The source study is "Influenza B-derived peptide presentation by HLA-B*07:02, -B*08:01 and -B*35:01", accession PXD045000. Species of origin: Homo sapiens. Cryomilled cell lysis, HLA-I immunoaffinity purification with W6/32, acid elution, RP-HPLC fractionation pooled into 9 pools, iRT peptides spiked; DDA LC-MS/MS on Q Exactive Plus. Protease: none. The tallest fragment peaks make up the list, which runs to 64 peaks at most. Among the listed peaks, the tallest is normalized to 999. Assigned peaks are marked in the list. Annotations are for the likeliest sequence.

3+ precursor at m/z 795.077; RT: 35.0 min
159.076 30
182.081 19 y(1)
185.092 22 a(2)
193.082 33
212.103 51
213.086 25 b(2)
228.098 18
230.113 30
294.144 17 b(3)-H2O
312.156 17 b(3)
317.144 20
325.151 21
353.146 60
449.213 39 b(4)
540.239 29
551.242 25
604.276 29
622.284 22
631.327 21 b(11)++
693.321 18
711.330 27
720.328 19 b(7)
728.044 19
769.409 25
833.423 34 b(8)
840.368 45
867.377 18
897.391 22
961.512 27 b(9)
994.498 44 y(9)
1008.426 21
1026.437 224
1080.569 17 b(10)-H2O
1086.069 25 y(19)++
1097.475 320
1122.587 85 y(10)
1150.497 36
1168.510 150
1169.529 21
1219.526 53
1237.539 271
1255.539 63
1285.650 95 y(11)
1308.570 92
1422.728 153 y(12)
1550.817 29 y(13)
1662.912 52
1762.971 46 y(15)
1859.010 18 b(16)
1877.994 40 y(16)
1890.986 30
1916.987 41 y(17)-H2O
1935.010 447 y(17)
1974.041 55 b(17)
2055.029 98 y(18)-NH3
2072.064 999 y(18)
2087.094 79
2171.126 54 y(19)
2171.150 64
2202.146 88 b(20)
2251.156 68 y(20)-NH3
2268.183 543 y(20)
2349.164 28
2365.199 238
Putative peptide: DPVHGDVIKHYKIRSLDNGGY
Estimated confidence: 0.99
Molecular formula: C106H163N31O32; Calculated monoisotopic mass: 2382.2080 Da; Protein: Tyrosine-protein kinase Lyn (LYN, P07948); Residues: 173-193; Protein's organism: Homo sapiens; Stretches of unproven order: I13-L16, N18-G20